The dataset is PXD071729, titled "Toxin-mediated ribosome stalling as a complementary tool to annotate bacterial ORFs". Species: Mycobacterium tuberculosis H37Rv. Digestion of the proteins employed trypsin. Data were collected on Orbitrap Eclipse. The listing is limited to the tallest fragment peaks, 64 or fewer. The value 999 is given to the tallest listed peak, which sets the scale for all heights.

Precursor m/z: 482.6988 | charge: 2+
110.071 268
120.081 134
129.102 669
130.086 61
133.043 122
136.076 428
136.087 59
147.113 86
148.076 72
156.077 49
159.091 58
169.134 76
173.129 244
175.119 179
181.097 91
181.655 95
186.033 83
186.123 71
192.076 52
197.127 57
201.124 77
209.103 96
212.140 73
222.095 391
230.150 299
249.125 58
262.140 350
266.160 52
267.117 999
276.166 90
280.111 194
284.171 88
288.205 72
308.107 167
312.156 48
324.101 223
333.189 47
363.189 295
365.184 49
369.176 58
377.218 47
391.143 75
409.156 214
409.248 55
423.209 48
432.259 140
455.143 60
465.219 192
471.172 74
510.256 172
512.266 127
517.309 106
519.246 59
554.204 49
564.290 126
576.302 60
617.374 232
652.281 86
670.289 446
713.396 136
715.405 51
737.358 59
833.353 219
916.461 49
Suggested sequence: MYC(cam)FTKD
Estimated probability: 99%
Modifications: carbamidomethylation on C3
Elemental formula: C42H61N9O13S2
Theoretical neutral mass: 963.3830 Da
Matched intensity: 39%
Bonds covered: 5 of 6
Organism: Mycobacterium tuberculosis
Identified fragments:
F immonium: 120.081
C(cam) immonium: 133.043
Y immonium: 136.076
y2: 262.140
a2: 267.117
y3: 363.189
internal-FTK: 377.218
internal-C(cam)FT-H2O: 391.143
internal-C(cam)FT: 409.156
b3: 455.143
internal-YC(cam)F: 471.172
y4: 510.256
y5-H2O: 652.281
y5: 670.289
y6: 833.353